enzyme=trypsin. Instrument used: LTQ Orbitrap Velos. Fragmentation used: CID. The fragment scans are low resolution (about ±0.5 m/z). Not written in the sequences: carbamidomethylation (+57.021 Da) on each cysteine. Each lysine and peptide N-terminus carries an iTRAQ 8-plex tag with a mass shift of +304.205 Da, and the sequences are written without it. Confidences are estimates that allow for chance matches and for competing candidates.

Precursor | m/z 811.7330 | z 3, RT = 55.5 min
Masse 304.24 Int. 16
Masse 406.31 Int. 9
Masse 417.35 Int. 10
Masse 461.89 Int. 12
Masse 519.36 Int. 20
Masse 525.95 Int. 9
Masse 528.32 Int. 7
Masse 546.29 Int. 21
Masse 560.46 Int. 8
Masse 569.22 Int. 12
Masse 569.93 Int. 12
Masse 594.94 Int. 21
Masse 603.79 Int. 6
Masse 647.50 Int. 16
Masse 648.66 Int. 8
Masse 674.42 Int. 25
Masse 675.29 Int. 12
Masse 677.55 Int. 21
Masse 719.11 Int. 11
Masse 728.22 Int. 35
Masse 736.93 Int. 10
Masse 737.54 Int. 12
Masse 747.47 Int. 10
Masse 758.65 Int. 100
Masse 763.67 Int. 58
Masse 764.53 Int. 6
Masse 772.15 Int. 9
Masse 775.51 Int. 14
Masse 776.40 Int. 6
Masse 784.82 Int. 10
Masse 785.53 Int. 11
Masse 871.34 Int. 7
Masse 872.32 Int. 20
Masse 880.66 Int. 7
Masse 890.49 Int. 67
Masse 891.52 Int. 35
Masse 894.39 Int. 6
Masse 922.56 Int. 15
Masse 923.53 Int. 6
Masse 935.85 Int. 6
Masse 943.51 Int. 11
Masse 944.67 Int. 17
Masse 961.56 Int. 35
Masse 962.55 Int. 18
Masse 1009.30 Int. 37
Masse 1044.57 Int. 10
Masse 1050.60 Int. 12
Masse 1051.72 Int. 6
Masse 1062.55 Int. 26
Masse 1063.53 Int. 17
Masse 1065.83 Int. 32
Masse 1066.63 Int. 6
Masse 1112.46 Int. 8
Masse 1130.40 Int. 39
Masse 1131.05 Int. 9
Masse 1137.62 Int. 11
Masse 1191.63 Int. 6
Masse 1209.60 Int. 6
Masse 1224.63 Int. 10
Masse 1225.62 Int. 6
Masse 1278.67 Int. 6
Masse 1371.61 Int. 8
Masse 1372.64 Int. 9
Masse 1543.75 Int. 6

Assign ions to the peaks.
m/z 304.24: y2
m/z 417.35: y3
m/z 546.29: y4
m/z 674.42: y5
m/z 890.49: y7
m/z 961.56: y8
m/z 1062.55: y9
m/z 1209.60: y10
m/z 406.31: b1
m/z 519.36: b2
m/z 647.50: b3
m/z 775.51: b4
m/z 922.56: b5
m/z 461.89: b5++
m/z 1050.60: b6
m/z 525.95: b6++
m/z 1137.62: b7
m/z 1224.63: b8
m/z 1371.61: b9
m/z 736.93: b10++
m/z 1543.75: b11
m/z 880.66: b13++
m/z 944.67: b14++
m/z 1009.30: b15++
m/z 1065.83: b16++
m/z 1130.40: b17++
m/z 528.32: y4-H2O
m/z 785.53: y6-H2O
m/z 943.51: y8-H2O
m/z 1044.57: y9-H2O
m/z 1191.63: y10-H2O
m/z 1278.67: y11-H2O
m/z 677.55: b9-H2O++
m/z 728.22: b10-H2O++
m/z 763.67: b11-H2O++
m/z 871.34: b13-H2O++
m/z 747.47: y13-H2O++ or a4
m/z 648.66: b3 M+1
m/z 675.29: y5 M+1
m/z 776.40: b4 M+1
m/z 891.52: y7 M+1
m/z 923.53: b5 M+1
m/z 962.55: y8 M+1
m/z 1051.72: b6 M+1
m/z 1063.53: y9 M+1
m/z 1225.62: b8 M+1

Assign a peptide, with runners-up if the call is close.
1) TIQQM[+15.9949]QSSFTASEQELER	99%

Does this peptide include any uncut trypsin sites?
No site was missed.

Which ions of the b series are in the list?
b1, b2, b3, b4, b5, b6, b7, b8, b9, b10, b11, b13, b14, b15, b16 and b17.

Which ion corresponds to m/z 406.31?
The ion observed at m/z 406.31 is b1. It represents the first residue (T), charge 1+.